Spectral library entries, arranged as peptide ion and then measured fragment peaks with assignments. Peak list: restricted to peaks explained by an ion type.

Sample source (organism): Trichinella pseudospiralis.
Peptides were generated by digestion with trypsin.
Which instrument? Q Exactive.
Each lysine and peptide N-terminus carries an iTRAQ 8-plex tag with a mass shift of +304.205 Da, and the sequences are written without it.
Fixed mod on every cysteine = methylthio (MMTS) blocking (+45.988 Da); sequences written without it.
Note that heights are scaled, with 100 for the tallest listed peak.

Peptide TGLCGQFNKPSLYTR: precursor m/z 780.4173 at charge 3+
101.0715 16 Imm-Q
136.0755 77 Imm-Y
158.0929 12 y(1)-NH3
175.1188 51 y(1)
406.2540 23 b(1)
439.2271 12 y(3)
463.2766 28 b(2)
548.3644 12 a(3)
576.3600 29 b(3)
736.3975 100 y(6)
882.4542 13 y(12)^2
910.4409 16 b(6)
1171.5474 9 b(8)
Confidence: 99%